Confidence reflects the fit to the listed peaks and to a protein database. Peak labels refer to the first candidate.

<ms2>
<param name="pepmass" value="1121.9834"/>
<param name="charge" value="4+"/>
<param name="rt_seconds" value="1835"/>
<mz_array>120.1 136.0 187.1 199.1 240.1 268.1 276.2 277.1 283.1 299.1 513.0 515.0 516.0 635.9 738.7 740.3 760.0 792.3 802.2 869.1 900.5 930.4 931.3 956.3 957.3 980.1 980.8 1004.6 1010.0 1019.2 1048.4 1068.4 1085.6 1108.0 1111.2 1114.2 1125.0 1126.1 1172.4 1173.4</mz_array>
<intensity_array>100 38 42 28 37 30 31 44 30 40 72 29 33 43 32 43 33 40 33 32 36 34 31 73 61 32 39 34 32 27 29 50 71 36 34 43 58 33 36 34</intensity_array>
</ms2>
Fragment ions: {"513.0": "y4", "740.3": "y6 +NL", "956.3": "y8 +SE", "1085.6": "y9 +E", "1172.4": "y10 +S", "760.0": "y13++ +AFQ", "1125.0": "y20++", "792.3": "b13++", "930.4": "b15++ +FE", "268.1": "b3-H2O", "187.1": "a2", "120.1": "imm F", "136.0": "imm Y", "1173.4": "y10 isotope"}
Best hit: ITAVSEPNRC[Carbamidomethyl]EYYFEFETPAAC[Carbamidomethyl]DSEAFQSESENLHDEL - 90%
Modifications: carbamidomethylation on C10 and carbamidomethylation on C22 | Calculated mass: 4483.9009 Da | Error: +0.8 ppm | Intensity explained: 43% | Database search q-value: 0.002 | From protein: Glucosidase 2 subunit beta (GCS2beta, Q9VJD1) | Location: 511-548 | Residues whose order the peaks leave open: I1-Y13, F14-E15, F16-T18, P19-E25, A26-Q28, S31-E32, N33-L34, H35-L38

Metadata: Species listed for the study: Drosophila melanogaster and Homo sapiens. The sample: strain: S2. Enzyme: trypsin. MS instrument: Orbitrap Fusion. MS2 resolution: low (0.5 m/z tolerance).